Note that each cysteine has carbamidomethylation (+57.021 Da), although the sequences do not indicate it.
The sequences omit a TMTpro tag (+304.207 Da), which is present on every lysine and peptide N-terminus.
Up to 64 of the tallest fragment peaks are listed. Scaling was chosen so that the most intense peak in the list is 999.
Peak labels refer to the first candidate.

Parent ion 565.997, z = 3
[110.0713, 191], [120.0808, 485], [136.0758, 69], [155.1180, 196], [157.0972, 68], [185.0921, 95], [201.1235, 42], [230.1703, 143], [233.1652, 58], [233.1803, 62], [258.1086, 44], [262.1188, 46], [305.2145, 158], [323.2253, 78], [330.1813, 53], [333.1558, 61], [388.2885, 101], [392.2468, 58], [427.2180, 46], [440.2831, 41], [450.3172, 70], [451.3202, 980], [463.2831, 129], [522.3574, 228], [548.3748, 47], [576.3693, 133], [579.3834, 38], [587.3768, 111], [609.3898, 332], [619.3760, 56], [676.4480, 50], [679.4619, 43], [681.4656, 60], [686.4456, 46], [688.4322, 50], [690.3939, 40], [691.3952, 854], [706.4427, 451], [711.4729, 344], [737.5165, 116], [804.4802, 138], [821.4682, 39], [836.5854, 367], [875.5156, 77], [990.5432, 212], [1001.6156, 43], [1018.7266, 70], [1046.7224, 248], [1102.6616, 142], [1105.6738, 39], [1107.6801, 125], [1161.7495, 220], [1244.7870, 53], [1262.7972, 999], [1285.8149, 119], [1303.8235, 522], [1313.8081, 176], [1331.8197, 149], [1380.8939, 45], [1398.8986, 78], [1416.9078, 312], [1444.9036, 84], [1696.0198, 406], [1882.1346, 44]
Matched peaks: y1 at 451.3202, b4 at 691.3952, y4 at 706.4427, y3 at 609.3898, y2 at 522.3574, b7 at 990.5432, intact tag at 305.2145, b5 at 804.4802, b3 at 576.3693, b2 at 463.2831, b6 at 875.5156, b1 at 392.2468, y4-H2O at 688.4322, a3 at 548.3748, y5 at 821.4682
Possible identities:
#1 SALDLADPSAK	99%
Molecular formula: C62[13C]14H128N14[15N]4O24
Calculated monoisotopic mass: 1694.9700 Da
Bond coverage: 10 of 10

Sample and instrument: This sample is of Rattus norvegicus origin. Conditions of this sample: material: hippocampus; time: young adult (8 weeks old at start); tmt mix: ethanol gavage and water gavage rats; fraction: 1. The proteins underwent trypsin digestion. Mass spectrometer: Q Exactive HF.